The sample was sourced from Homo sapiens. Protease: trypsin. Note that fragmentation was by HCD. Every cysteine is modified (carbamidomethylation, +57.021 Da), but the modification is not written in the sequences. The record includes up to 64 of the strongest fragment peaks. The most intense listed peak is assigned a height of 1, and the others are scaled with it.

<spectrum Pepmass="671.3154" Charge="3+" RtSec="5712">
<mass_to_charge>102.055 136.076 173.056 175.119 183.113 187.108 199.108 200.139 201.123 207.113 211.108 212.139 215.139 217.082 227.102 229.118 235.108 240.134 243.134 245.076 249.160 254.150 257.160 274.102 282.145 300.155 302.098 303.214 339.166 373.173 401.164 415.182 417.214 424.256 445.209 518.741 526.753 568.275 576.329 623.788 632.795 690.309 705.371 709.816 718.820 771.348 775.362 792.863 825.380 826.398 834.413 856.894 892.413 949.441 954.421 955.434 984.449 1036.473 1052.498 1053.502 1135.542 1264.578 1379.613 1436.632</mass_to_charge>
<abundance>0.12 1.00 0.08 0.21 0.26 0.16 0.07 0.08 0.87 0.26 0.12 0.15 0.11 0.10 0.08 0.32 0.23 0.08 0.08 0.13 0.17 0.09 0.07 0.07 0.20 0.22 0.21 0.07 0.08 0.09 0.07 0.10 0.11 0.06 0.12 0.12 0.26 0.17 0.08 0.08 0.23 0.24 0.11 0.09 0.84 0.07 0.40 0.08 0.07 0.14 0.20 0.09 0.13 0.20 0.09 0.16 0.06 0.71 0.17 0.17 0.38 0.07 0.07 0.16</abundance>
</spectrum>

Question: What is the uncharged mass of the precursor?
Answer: Result 2010.924 Da; calc: (m/z − 1.00728) × 3.

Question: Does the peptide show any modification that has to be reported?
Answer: Yes, it has deamidation on N7.

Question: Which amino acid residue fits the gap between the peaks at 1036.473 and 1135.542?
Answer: Here the gap is 99.069, a match for valine (V) with its residue mass of 99.068.

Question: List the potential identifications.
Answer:
1. EVAYLGN[Deamidated]EVSDEECLKR [secure, 99%]

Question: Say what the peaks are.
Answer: 136.076 [Y immonium]; 201.123 [a2]; 718.820 [y12++]; 1036.473 [y8]; 775.362 [y13++]; 1135.542 [y9]; 229.118 [b2]; 207.113 [internal AY-CO]; 690.309 [y11++]; 235.108 [internal AY]; 632.795 [y10++]; 300.155 [b3]; 175.119 [y1]; 302.098 [internal GN[Deamidated]E]; 949.441 [y7]; 834.413 [y6]; 282.145 [b3-H2O]; 568.275 [y9++]; 187.108 [internal VS]; 892.413 [y15++]; 245.076 [internal N[Deamidated]E]; 445.209 [b4-H2O]; 211.108 [b2-H2O]; 518.741 [y8++]; 102.055 [a1]; 705.371 [y5]; 217.082 [internal N[Deamidated]E-CO]; 415.182 [internal LGN[Deamidated]E]; 856.894 [y14++]; 709.816 [y12-H2O++]; 200.139 [y3-NH3++]; 623.788 [y10-H2O++]; 173.056 [internal GN[Deamidated]]; 576.329 [y4]; 401.164 [internal GN[Deamidated]EV]; 303.214 [y2]; 1264.578 [y10]; 1379.613 [y11]

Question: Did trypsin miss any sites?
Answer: Count: 1. Location: after K16.

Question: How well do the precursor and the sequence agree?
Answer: Since the calculated m/z is 671.3141, the error works out to +2.0 ppm.

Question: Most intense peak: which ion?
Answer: mz=136.076; ion=Y immonium; description=the immonium ion of tyrosine

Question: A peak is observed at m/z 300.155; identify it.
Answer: The identity of the m/z 300.155 peak is b3: the first 3 residues (EVA), charge 1+.